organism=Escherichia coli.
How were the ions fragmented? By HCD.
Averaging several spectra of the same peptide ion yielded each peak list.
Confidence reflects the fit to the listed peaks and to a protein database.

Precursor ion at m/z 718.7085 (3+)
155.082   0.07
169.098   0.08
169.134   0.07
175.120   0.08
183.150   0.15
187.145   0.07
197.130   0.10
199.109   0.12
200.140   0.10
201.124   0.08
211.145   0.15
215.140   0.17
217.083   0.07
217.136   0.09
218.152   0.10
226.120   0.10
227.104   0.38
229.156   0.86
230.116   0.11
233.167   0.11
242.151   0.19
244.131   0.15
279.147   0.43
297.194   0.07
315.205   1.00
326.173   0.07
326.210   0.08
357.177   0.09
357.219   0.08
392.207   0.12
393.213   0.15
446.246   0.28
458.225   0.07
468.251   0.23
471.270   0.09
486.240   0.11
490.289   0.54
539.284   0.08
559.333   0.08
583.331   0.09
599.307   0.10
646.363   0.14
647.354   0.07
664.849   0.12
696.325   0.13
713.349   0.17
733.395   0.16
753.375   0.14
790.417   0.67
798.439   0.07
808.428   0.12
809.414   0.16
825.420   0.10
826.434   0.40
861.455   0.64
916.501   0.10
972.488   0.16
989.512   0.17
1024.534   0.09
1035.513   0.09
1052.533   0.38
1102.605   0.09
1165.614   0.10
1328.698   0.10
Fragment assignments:
m/z 315.205: y3
m/z 790.417: y8
m/z 861.455: y9
m/z 826.434: b8
m/z 227.104: internal PE
m/z 1052.533: b10
m/z 446.246: y4
m/z 468.251: internal PELQ
m/z 242.151: b3
m/z 713.349: b7
m/z 989.512: y10
m/z 972.488: y10-NH3
m/z 733.395: y7
m/z 809.414: b8-NH3
m/z 211.145: internal LP
m/z 183.150: internal LP-CO
m/z 646.363: y6
m/z 696.325: b7-NH3
m/z 664.849: y13++
m/z 199.109: internal PE-CO
m/z 808.428: b8-H2O
m/z 1165.614: b11
m/z 218.152: y2
m/z 599.307: b6
m/z 200.140: y2-H2O
m/z 1328.698: y13
m/z 357.177: b4
m/z 1024.534: a10
m/z 1035.513: b10-NH3
m/z 1102.605: y11
m/z 559.333: y5
m/z 201.124: y2-NH3
m/z 169.098: internal PA
m/z 539.284: internal PELQA
m/z 798.439: a8
m/z 297.194: y3-H2O
Best match: AGLN(deam)EINLPELQAGSSIMPAK
How sure: secure
Modified residues: deamidation on N4 | Theoretical neutral mass: 2153.1038 Da | Matched intensity: 63% | Bonds covered: 15 of 20 | Taxon: Escherichia coli | Order not fixed by the main ion series: A1-L3, E5-I6, P9-E10, A20-K21